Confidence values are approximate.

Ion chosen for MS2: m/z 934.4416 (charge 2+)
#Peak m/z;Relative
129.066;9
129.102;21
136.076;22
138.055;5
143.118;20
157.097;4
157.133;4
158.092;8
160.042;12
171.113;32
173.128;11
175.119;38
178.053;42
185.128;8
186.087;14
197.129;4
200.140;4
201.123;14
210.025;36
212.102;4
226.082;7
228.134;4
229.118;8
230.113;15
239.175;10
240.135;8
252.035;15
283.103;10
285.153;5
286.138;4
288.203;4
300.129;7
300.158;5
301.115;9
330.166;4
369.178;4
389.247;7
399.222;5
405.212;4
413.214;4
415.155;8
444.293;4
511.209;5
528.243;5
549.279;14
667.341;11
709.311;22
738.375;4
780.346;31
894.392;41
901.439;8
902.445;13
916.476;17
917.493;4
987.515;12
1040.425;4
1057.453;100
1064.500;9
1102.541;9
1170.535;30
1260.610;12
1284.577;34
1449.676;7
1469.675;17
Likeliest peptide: VALDGQNIYNAC(cam)C(cam)TLR (0.99)
Modified residues: carbamidomethylation on C12 and carbamidomethylation on C13; Formula: C77H126N24O26S2; Monoisotopic mass: 1866.8717 Da; Precursor error: -1.6 ppm; Cleavages seen: 12 of 15; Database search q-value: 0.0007; Residues whose order the peaks leave open: V1-A2, L3-D4, G5-Q6
Ions assigned: 136.076 = imm(Y) | 143.118 = a2 | 157.133 = int. AL-CO | 158.092 = y1-NH3 | 171.113 = b2 | 175.119 = y1 | 185.128 = int. AL | 186.087 = int. GQ | 200.140 = int. NI-CO | 201.123 = int. LD-CO | 228.134 = int. NI | 229.118 = int. LD | 286.138 = int. LDG | 288.203 = y2 | 300.129 = int. GQN | 301.115 = int. DGQ | 389.247 = y3 | 399.222 = b4 | 413.214 = int. GQNI | 415.155 = int. DGQN | 549.279 = y4 | 709.311 = y5 | 780.346 = y6 | 894.392 = y7 | 1040.425 = y8-NH3 | 1057.453 = y8 | 1170.535 = y9 | 1284.577 = y10

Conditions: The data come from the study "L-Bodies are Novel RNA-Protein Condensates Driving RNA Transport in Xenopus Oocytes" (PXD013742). This one is from Xenopus laevis. The study isolates L-bodies, RNA-protein condensates involved in RNA localization in Xenopus oocytes, and characterizes their proteome. Cross-linked stage II oocyte lysate was separated by size-exclusion chromatography, and void-volume fraction pools were immunoprecipitated with antibodies against an hnRNP protein or Staufen, or with control IgG, for LC-MS/MS. Experimental condition: material: oocyte lysate, cross-linked, size-exclusion void-volume fractions; time: stage II oocyte. enzyme=trypsin. Instrument = Q Exactive.